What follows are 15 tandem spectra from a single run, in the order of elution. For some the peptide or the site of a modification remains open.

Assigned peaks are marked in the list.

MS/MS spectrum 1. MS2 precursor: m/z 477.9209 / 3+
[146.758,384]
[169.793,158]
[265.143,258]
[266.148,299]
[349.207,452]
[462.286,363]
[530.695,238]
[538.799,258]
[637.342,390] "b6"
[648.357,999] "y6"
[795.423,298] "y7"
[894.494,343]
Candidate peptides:
1) NTVPQPFSLATEK - 0.60

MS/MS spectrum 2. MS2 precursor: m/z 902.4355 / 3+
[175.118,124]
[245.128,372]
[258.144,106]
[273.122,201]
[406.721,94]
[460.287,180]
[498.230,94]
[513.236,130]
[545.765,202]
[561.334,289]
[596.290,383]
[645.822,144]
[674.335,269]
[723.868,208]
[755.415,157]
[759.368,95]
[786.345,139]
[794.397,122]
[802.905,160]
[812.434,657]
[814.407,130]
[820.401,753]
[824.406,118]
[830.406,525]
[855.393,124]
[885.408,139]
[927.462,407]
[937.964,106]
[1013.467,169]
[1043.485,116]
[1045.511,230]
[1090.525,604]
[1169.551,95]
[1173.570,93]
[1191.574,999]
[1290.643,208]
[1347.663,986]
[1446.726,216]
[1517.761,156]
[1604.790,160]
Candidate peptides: unidentified

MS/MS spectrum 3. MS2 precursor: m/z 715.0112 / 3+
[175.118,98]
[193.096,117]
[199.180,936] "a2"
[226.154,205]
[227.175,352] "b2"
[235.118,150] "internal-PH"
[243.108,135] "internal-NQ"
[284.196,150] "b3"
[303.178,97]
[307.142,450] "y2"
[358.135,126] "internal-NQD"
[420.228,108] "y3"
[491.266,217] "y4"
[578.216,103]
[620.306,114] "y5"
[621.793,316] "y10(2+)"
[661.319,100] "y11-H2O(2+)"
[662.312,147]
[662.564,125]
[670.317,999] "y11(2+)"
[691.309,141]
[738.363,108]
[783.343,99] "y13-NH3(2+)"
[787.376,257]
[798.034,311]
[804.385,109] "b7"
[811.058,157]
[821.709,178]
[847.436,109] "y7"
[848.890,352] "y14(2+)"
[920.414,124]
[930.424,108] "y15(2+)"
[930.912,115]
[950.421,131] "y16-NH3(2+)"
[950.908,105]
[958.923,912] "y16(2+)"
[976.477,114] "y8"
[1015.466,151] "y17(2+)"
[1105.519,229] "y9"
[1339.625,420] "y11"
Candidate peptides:
1) LLGYNQDPHEENIEALC[Carbamidomethyl]K - 0.99
Molecular formula: C92H143N25O32S
Bond coverage: 13 of 17

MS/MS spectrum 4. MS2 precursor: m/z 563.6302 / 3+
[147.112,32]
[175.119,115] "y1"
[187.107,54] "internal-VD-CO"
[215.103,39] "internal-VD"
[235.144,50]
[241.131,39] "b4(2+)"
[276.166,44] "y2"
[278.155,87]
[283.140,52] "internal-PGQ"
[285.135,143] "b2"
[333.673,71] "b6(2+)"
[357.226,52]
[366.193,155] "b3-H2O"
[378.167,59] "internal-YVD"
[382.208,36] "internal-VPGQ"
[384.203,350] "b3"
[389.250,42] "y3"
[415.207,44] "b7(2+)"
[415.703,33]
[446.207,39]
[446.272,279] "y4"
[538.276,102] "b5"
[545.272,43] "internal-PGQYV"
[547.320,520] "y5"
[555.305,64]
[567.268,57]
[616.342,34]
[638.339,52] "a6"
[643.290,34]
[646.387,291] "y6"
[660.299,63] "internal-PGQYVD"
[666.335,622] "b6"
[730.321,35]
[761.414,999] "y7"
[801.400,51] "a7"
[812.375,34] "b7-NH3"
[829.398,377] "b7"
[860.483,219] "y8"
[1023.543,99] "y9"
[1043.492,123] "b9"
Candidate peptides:
1) HFVPGQYVDVTGITR - 0.99
Molecular formula: C77H117N21O22
Bond coverage: 13 of 14

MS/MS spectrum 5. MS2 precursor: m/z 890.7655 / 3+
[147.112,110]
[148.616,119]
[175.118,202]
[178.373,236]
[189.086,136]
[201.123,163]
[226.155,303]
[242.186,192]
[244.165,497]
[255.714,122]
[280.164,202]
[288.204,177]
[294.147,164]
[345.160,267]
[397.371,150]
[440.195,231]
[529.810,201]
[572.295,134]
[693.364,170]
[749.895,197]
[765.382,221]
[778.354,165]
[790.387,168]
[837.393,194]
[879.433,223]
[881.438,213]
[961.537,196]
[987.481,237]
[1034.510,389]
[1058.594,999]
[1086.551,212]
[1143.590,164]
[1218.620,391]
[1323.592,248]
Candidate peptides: unassigned

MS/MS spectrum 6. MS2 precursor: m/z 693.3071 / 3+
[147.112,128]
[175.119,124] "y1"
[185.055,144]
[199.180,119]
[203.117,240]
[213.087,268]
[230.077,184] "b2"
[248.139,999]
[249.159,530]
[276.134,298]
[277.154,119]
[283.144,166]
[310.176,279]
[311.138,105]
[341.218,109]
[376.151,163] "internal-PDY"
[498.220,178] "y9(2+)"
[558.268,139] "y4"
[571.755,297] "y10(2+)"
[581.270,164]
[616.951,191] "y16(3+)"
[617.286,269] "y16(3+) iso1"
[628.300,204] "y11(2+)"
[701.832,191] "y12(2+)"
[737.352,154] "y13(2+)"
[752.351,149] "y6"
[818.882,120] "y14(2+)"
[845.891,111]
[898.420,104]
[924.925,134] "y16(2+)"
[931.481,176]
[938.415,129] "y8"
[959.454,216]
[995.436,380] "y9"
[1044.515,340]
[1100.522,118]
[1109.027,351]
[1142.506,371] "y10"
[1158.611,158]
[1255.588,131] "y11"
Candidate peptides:
1) DNPDYAFLFGGEGHGYYR - 0.99
Molecular formula: C96H124N24O29
Bond coverage: 11 of 17
Organism: Arabidopsis thaliana

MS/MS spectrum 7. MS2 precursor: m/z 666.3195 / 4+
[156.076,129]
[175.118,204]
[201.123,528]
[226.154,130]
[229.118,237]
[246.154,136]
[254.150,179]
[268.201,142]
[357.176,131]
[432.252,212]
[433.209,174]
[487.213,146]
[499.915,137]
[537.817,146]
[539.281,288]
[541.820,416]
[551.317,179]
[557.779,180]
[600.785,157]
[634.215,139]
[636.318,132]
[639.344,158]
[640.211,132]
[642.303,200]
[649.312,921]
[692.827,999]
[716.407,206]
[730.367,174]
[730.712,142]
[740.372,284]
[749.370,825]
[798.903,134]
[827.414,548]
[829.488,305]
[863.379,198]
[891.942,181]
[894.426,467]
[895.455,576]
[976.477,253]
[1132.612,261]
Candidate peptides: no peptide assigned

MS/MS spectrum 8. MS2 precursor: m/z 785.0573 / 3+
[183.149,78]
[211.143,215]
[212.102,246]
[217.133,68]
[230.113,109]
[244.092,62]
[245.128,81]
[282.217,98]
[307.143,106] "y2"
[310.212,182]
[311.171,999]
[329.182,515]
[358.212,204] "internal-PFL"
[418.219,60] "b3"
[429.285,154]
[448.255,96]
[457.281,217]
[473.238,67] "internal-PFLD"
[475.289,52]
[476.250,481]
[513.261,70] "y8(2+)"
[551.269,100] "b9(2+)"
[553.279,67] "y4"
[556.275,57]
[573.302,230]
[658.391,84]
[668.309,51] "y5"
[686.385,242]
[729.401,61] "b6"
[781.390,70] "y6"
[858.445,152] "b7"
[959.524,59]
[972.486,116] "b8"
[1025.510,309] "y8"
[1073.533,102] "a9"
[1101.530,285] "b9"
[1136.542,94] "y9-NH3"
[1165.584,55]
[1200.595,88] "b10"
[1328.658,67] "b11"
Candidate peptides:
1) NFRPTLENEVQPFLDFVC[Carbamidomethyl]K - 0.99
Molecular formula: C107H161N27O31S
Bond coverage: 11 of 18

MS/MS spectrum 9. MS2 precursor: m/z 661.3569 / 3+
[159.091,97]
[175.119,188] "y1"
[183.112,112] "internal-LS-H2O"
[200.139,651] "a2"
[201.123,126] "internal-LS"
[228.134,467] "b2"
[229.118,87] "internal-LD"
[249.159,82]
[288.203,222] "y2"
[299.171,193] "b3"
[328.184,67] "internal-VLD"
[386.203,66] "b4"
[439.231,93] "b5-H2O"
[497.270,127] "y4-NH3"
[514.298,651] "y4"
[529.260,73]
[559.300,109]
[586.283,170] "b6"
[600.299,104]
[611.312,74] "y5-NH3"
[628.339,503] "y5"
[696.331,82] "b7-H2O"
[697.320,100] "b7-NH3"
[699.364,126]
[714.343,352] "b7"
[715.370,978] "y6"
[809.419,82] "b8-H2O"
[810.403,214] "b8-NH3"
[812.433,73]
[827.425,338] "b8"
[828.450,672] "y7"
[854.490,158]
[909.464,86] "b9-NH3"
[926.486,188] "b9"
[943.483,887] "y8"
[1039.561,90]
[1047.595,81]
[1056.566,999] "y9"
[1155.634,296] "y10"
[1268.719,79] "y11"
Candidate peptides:
1) NLASAEQLVLDLSNPELR - 0.99
Molecular formula: C85H144N24O30
Bond coverage: 14 of 17

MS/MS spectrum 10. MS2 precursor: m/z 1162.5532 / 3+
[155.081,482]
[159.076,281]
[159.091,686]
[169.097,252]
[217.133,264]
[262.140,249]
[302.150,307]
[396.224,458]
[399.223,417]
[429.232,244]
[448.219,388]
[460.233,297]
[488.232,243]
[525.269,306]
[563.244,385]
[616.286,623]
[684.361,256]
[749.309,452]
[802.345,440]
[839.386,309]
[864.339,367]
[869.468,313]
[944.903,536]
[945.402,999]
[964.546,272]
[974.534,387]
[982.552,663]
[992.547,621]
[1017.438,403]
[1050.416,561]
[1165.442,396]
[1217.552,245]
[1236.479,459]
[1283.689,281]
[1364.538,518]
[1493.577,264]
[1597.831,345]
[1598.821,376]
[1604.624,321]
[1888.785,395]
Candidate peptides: no peptide assigned

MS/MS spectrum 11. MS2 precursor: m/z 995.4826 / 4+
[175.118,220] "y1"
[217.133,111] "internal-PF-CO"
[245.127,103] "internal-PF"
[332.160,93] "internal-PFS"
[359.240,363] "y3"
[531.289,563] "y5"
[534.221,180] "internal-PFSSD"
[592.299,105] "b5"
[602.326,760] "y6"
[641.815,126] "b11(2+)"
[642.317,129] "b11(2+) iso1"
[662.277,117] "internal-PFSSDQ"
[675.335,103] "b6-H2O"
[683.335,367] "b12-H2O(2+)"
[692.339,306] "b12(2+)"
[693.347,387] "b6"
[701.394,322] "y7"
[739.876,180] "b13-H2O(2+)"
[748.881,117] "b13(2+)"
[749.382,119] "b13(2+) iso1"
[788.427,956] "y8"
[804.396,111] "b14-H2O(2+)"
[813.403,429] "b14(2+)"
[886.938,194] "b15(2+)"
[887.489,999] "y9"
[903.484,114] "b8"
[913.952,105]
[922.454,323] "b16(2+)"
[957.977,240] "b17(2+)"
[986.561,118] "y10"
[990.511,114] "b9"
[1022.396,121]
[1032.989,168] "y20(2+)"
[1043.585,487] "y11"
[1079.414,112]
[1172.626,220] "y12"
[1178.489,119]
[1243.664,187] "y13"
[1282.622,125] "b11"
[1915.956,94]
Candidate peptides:
1) GHFHLTPLSYETLEFAAPFSSDQC[Carbamidomethyl]AEGVVSVAGDALR - 0.99
Molecular formula: C177H264N46O57S
Bond coverage: 22 of 36

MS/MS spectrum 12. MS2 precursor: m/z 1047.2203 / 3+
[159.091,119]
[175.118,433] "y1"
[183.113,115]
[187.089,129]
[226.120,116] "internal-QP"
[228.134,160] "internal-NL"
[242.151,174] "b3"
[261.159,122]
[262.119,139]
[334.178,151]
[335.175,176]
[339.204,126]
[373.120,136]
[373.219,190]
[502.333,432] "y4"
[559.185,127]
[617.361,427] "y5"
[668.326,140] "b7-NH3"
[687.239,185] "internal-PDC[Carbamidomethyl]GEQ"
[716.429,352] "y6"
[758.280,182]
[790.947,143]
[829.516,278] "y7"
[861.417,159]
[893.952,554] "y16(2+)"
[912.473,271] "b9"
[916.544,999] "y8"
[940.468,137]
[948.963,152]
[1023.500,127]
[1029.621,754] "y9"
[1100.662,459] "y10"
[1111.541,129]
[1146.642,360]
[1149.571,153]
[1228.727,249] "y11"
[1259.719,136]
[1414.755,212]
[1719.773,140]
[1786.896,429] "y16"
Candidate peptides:
1) AIGVNTENLLLSQPDC[Carbamidomethyl]GEQALSLVDTLIR - 0.90
Molecular formula: C134H227N37O47S
Bond coverage: 12 of 28

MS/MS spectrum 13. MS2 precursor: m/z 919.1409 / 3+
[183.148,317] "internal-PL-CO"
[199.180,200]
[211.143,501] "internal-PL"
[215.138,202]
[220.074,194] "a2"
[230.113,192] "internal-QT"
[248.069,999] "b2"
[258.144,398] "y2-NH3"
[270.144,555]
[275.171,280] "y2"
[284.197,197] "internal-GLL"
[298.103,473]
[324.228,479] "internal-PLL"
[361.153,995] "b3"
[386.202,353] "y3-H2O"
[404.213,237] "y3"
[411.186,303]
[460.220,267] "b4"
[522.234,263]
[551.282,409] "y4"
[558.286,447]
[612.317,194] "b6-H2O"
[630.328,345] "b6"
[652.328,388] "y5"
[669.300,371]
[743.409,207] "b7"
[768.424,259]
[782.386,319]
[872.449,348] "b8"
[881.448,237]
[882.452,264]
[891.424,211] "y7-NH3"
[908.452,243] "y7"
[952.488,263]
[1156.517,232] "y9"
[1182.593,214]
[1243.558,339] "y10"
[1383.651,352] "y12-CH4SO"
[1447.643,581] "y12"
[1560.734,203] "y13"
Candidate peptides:
1) SC[Carbamidomethyl]LVGLLEPLLIGFSTM[Oxidation]QQTFEQK - 0.99
Molecular formula: C123H199N29O38S2
Bond coverage: 15 of 23
Looks chimeric with: FDTLC[Carbamidomethyl]DLYDTLTITQAVIFC[Carbamidomethyl]NTK, charge 3, m/z 918.11; its peaks: y4 = 522.234 | y5 = 669.300 | y6 = 782.386 | y7 = 881.448 | y8 = 952.488

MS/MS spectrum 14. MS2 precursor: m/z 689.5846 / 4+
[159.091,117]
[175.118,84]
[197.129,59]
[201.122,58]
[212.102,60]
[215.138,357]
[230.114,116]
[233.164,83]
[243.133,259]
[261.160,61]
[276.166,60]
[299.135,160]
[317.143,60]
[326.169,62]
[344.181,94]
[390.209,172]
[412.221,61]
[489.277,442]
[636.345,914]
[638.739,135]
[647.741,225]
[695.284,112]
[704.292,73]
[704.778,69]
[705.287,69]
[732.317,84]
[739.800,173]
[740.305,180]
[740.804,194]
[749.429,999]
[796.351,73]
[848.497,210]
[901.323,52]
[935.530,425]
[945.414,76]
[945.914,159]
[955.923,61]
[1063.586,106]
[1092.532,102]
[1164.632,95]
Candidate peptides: unknown

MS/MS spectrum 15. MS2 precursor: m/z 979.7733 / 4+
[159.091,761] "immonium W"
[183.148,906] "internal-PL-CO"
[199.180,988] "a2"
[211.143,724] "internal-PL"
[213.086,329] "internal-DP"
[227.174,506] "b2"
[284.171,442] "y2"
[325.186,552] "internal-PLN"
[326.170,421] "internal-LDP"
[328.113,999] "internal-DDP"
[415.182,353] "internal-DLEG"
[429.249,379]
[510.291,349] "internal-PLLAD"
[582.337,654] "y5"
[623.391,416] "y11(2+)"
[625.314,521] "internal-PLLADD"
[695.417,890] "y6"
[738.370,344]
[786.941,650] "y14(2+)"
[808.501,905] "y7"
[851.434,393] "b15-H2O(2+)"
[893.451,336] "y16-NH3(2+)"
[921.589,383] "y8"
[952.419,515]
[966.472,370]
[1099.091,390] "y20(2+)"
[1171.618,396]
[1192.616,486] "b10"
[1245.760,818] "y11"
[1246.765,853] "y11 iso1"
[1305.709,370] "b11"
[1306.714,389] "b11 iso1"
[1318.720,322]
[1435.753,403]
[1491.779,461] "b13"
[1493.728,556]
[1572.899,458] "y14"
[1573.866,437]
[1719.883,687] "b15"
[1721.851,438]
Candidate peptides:
1) LIWTIAEHIDLEGLDPLLADDPDDPLNIIIANIHK - 0.90
Molecular formula: C179H283N43O55
Bond coverage: 12 of 34

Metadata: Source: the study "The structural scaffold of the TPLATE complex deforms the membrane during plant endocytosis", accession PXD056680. Sample species: Arabidopsis thaliana. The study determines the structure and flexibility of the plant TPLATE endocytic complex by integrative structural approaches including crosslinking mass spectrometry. Enzymatic digestion was performed using trypsin.